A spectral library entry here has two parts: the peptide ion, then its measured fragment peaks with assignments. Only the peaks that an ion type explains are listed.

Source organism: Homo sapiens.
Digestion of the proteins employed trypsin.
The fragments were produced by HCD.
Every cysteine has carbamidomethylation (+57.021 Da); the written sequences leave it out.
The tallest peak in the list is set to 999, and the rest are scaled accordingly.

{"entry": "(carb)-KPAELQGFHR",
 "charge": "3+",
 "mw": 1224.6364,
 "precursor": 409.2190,
 "data": [[101.072, 133, "imm(Q)"], [102.056, 42, "imm(E)"], [110.072, 107, "imm(H)"], [112.087, 27, "imm(R-NH3)"], [120.081, 177, "imm(F)"], [141.102, 249, "int PA-CO"], [156.593, 44, "y2++"], [169.097, 347, "int PA"], [173.092, 25, "int AE-CO"], [175.119, 353, "y1+"], [201.087, 72, "int AE"], [230.127, 49, "y3++"], [242.150, 51, "int LQ"], [258.638, 71, "y4++"], [295.151, 23, "y2-NH3+"], [298.140, 342, "int PAE"], [312.178, 258, "y2+"], [314.153, 78, "y5-NH3++"], [322.667, 23, "y5++"], [352.186, 532, "y9+++"], [379.209, 73, "y6++"], [403.544, 197, "parent-NH3+++"], [411.224, 199, "int PAEL"], [434.725, 84, "y7-H2O++"], [443.730, 63, "y7++"], [452.215, 64, "b4-NH3+"], [459.247, 140, "y3+"], [469.241, 45, "b4+"], [470.736, 37, "y8-NH3++"], [479.249, 201, "y8++"], [516.268, 925, "y4+"], [518.771, 88, "y9-H2O++"], [519.262, 93, "y9-NH3++"], [527.776, 999, "y9++"], [539.283, 64, "int PAELQ"], [565.299, 92, "b5-NH3+"], [582.326, 90, "b5+"], [627.300, 138, "y5-NH3+"], [644.327, 427, "y5+"], [757.412, 250, "y6+"], [868.442, 30, "y7-H2O+"], [869.427, 51, "y7-NH3+"], [886.454, 332, "y7+"], [940.463, 29, "y8-NH3+"], [957.491, 238, "y8+"]]}
Estimated probability: 0.99